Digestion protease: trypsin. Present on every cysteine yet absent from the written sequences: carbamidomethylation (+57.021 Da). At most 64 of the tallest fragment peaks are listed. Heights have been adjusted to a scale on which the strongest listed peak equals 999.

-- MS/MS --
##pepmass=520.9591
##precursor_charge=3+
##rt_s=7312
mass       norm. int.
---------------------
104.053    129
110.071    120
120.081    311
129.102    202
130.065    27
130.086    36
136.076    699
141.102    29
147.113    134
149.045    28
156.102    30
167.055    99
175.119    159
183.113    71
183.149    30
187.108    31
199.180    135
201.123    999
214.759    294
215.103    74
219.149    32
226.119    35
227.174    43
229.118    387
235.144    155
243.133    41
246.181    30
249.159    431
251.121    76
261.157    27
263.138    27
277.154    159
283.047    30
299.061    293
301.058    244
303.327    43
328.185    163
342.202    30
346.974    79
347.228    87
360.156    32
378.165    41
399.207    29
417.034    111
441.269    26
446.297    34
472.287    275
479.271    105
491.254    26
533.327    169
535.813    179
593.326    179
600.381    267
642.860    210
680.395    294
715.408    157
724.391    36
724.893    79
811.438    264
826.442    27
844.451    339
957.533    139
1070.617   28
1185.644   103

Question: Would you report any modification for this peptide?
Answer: Nope.

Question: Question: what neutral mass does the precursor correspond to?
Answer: Evaluating 3 × (m/z − 1.00728) gives 1559.855 Da.

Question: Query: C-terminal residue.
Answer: Arginine (R).

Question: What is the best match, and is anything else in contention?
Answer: LYVDILEDKPSIR (prob. 0.99)

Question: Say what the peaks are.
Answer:
136.076  Imm-Y
175.119  y1
249.159  a2
277.154  b2
328.185  internal VDI
342.202  internal DIL
378.165  internal YVD
441.269  internal VDIL
472.287  y4
479.271  y8^2+
491.254  b4
535.813  y9^2+
593.326  y10^2+
600.381  y5
642.860  y11^2+
715.408  y6
724.391  y12^2+
826.442  y7-H2O
844.451  y7
957.533  y8
1070.617  y9
1185.644  y10

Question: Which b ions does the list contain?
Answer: b2 and b4.